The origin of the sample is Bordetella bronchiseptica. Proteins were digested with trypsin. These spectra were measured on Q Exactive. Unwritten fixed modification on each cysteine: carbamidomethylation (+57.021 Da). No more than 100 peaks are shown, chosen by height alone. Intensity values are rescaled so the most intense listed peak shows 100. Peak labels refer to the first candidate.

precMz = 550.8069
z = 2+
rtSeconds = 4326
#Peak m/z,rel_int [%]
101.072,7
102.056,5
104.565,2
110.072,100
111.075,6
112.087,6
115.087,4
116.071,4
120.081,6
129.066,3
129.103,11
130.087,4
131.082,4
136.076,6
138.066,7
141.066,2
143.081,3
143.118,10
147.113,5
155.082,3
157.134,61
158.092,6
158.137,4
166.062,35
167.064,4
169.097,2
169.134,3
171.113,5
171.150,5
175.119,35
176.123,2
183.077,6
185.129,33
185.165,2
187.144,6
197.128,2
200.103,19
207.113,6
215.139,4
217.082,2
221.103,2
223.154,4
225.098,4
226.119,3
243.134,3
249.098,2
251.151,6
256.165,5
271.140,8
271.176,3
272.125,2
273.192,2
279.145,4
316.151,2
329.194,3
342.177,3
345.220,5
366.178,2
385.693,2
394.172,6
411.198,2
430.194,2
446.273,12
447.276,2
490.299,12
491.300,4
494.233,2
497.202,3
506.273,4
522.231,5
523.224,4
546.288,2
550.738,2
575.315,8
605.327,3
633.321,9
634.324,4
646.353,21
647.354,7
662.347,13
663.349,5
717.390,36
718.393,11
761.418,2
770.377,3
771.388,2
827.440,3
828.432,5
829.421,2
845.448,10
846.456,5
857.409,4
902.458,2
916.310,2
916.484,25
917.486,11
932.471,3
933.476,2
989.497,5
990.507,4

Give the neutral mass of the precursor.
1099.599 Da, obtained as 2 × (m/z − 1.00728).

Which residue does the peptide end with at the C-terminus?
Arginine (R).

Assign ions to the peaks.
ion	m/z
immonium Q	101.072
immonium E	102.056
immonium R-NH3	112.087
a2	157.134
y1-NH3	158.092
a2 M+1	158.137
y1	175.119
y1 M+1	176.123
b2	185.129
b3	256.165
int(AQA)	271.140
int(AAE)	272.125
int(AQAA)	342.177
y4	446.273
y4 M+1	447.276
y5	575.315
y6	646.353
y6 M+1	647.354
y7	717.390
y7 M+1	718.393
y8	845.448
y8 M+1	846.456
y9	916.484
y9 M+1	917.486

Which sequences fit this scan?
AIAQAAETAVR
Chance of being right: 99%